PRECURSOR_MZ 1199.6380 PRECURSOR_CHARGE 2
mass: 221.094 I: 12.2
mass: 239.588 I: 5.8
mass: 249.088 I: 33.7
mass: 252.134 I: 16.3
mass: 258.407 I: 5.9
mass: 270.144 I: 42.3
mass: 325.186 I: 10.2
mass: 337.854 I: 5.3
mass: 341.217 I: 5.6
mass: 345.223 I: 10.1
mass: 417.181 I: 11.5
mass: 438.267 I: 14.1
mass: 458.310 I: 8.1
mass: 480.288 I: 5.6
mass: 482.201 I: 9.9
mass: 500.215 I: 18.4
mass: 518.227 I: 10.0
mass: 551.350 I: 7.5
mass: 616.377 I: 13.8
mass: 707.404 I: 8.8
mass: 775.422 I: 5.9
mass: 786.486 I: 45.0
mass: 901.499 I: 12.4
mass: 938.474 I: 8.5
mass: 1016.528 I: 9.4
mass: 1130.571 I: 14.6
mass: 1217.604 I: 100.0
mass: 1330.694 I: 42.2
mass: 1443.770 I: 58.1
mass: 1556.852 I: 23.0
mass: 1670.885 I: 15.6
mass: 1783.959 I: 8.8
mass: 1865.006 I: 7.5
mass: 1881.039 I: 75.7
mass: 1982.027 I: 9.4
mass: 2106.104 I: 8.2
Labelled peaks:
* 345.223 = y3
* 458.310 = y4
* 616.377 = y6
* 786.486 = y8
* 901.499 = y9
* 1016.528 = y10
* 1130.571 = y11
* 1217.604 = y12
* 1330.694 = y13
* 1443.770 = y14
* 1556.852 = y15
* 1670.885 = y16
* 1783.959 = y17
* 1881.039 = y18
* 249.088 = b2
* 417.181 = b4
* 518.227 = b5
* 500.215 = b5-H2O
* 938.474 = b9-NH3
* 221.094 = a2
* 252.134 = internal TPA-H2O
* 270.144 = internal TPA
* 325.186 = internal PLN
* 341.217 = internal LNL
* 438.267 = internal PLNL
* 551.350 = internal PLNLL
Interpretation: M(+15.99)TPATPLNLLISNDDGISALGIR
Chance of being right: 99%
Not ruled out: none
Chemical formula: C103H176N28O35S
Calculated monoisotopic mass: 2397.2574 Da
Intensity explained: 90%
Source protein: 5'-nucleotidase SurE (surE, B1XPE2)
Position in protein: 1-23
Measured neutral mass: 2397.261 Da
Stretches of unproven order: M1-T2, P3-A4, G16-I17, S18-A19, G21-R23

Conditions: Species listed for the study: Synechococcus sp. and Picosynechococcus sp. PCC 7002. Recorded for this sample: strain: PCC 7002; material: cells; medium: A+ medium, 37 °C, continuous light; treatment: biotin-phenol 2.5 mM 30 min then H2O2 10 mM 1 min (APEX2 labelling); extract: streptavidin enrichment of biotinylated proteins, on-bead trypsin digest. The protease used was trypsin. Mass spectrometer used: Q Exactive HF-X. Processing: isotope clusters collapsed and converted to charge 1; other peaks left as measured.